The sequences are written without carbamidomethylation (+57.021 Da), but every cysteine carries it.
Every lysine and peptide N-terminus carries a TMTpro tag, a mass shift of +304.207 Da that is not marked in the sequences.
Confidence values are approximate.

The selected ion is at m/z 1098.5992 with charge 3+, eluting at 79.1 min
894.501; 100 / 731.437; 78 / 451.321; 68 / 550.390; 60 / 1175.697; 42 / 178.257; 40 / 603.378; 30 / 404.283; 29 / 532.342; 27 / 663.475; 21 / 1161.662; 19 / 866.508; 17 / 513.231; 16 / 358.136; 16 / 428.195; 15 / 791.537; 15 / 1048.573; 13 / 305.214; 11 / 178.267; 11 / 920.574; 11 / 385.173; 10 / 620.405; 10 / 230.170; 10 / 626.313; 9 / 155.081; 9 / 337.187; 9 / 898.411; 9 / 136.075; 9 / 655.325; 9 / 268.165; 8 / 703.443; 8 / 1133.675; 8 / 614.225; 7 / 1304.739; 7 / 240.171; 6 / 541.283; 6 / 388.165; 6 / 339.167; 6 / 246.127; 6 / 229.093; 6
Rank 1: VQAQYPGICINNEVVEPSAEQIVK (99%)
Formula: C133[13C]14H239N33[15N]4O45S; Theoretical neutral mass: 3292.7623 Da; Precursor error: +4.1 ppm; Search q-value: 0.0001; Order not fixed by the main ion series: P6-G7, C9-V15, P17-A19
Labelled peaks: imm(Y) 136.075; internal PG 155.081; internal NN 229.093; internal PGI 268.165; tag ion 305.214; internal NNE 358.136; internal EPSA 385.173; internal CIN 388.165; b1 404.283; internal PGIC 428.195; y1 451.321; internal PSAEQ 513.231; b2 532.342; internal PGICI 541.283; y2 550.390; b3 603.378; internal PSAEQI 626.313; internal PGICIN 655.325; y3 663.475; a4 703.443; b4 731.437; y4 791.537; a5 866.508; b5 894.501; y5 920.574; b7 1048.573; b8 1161.662; y8 1175.697; y9 1304.739

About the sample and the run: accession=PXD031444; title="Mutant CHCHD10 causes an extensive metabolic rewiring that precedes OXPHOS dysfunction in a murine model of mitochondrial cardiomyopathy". The material is from Mus musculus. Sample conditions: material: heart. Digested with trypsin. Mass spectrometer: Orbitrap Fusion Lumos. Fragmentation method: HCD.